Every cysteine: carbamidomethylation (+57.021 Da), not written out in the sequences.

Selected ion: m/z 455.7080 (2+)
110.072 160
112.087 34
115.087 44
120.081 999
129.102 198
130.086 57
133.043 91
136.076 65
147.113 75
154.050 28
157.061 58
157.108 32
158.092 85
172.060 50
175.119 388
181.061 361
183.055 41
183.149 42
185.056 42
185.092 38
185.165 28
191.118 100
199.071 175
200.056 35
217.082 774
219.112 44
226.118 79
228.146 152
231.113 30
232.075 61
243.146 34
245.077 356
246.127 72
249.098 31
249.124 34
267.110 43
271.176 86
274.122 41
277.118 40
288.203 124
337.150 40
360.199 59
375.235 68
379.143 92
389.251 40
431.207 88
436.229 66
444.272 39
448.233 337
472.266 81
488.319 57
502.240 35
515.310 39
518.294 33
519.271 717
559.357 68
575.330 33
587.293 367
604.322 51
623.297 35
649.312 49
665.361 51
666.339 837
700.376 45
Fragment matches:
immonium R-NH3 112.087
immonium F 120.081
immonium C(cam) 133.043
y1-H2O 157.108
y1-NH3 158.092
y1 175.119
internal-FA-CO 191.118
a2 217.082
internal-FA 219.112
internal-AC 232.075
b2 245.077
internal-CL-CO 246.127
internal-EF-CO 249.124
y2-NH3 271.176
internal-CL 274.122
internal-EF 277.118
y2 288.203
internal-FAC 379.143
y3-NH3 431.207
y3 448.233
y4-NH3 502.240
y4 519.271
y5-NH3 649.312
y5 666.339
ID: DEFACLR
Estimated confidence: high, 99%
Competing matches: none
Mods: only the fixed ones
Chemical formula: C38H59N11O13S
Mass error: -0.0 ppm
Backbone bonds with an ion: 5 of 6
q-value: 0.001
Order not shown by the fragments: D1-E2

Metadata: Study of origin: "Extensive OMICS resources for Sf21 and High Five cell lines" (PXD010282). Organisms in this study: Spodoptera frugiperda and Trichoplusia ni. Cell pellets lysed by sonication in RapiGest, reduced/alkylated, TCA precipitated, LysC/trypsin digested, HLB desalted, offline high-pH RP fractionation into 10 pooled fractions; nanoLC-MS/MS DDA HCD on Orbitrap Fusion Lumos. Sample conditions: strain: Sf21; material: cells; extract: tryptic peptides, high pH reversed-phase prefractionated; method: MaxQuant Andromeda peak list, HCD FTMS. The proteins underwent trypsin digestion. Charge deconvolution was applied to those fragments whose charge was readable.